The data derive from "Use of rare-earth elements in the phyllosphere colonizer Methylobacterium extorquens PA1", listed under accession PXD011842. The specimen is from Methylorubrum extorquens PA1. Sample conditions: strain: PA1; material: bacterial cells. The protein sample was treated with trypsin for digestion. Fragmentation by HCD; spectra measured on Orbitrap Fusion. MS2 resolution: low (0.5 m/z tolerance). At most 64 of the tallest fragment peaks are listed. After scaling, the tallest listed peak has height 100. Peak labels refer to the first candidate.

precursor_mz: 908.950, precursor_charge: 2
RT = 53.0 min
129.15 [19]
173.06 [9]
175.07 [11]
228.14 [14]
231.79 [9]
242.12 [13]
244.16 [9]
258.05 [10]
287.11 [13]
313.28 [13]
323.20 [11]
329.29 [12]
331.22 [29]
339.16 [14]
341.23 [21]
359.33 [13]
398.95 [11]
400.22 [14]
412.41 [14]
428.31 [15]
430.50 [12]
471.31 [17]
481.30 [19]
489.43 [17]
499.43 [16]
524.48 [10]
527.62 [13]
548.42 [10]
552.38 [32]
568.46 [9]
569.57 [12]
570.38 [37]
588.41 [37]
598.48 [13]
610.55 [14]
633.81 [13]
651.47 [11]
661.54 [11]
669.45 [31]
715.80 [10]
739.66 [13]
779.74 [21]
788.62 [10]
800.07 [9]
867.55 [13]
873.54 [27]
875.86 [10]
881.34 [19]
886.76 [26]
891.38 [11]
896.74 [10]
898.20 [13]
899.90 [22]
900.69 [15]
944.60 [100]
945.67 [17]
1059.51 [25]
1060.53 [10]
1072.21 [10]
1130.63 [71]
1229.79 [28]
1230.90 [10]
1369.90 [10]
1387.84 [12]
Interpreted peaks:
mz,ion
175.07,y1 +R
661.54,y5
944.60,y8 +PSV
1059.51,y9 +D
1130.63,y10 +A
1229.79,y11 +V
1387.84,y13 +SA
359.33,b4
588.41,b7 +ASA
873.54,b10 +VAD
341.23,b4-H2O
499.43,b6-H2O
570.38,b7-H2O
669.45,b8-H2O
331.22,a4
489.43,a6
899.90,precursor-H2O++
945.67,y8 isotope
1060.53,y9 isotope
1230.90,y11 isotope
Proposed peptides: {"VTGTASAVADPSVEELDR": "very high, 99%"}
Modified residues: none | Chemical formula: C75H125N21O31 | Theoretical neutral mass: 1815.8850 Da | Bond coverage: 8 of 17 | Precursor neutral mass: 1815.885 Da | Order not fixed by the main ion series: V1-T4, S6-A7, P11-V13, E14-D17